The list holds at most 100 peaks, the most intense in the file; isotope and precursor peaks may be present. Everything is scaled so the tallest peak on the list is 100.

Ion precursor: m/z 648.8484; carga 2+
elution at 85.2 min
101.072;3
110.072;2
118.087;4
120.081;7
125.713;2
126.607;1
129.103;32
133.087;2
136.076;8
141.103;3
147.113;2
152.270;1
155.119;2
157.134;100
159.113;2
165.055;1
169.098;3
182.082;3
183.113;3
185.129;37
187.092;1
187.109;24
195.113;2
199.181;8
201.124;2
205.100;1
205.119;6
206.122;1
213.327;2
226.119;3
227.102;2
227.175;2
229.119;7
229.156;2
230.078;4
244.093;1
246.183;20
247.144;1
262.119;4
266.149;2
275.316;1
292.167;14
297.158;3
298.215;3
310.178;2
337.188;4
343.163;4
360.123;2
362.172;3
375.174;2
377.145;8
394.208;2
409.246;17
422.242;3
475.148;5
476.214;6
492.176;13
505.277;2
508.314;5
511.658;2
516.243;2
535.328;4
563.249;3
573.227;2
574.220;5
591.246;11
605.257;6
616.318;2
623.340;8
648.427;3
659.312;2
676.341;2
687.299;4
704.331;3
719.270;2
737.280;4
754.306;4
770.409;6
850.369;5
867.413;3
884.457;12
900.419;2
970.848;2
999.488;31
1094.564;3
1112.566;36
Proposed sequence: AIIDNFDVYKV (0.99)
PTMs: none
Chemical formula: C61H93N13O18
Explained intensity: 65%
Source protein: Atrial natriuretic peptide receptor 2 (NPR2, P20594)
Position in protein: 895-905
Measured neutral mass: 1295.682 Da
Ion assignments: 118.087 -> y1 | 120.081 -> immonium F | 136.076 -> immonium Y | 157.134 -> a2 | 185.129 -> b2 | 199.181 -> internal II-CO | 201.124 -> internal ID-CO | 227.175 -> internal II | 229.119 -> internal ID | 229.156 -> y2-NH3 | 230.078 -> internal DN | 246.183 -> y2 | 262.119 -> internal NF | 292.167 -> internal YK | 298.215 -> b3 | 343.163 -> internal IDN | 362.172 -> internal FDV | 377.145 -> internal DNF | 409.246 -> y3 | 476.214 -> internal NFDV | 492.176 -> internal DNFD | 508.314 -> y4 | 623.340 -> y5 | 770.409 -> y6 | 867.413 -> y7-NH3 | 884.457 -> y7 | 999.488 -> y8 | 1094.564 -> y9-H2O | 1112.566 -> y9

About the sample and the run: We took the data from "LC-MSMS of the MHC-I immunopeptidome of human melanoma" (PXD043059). The sample comes from Homo sapiens. Experimental condition: extract: MHC class I immunoprecipitated peptides. Enzyme: none (no digestion step). Data acquired on orbitrap.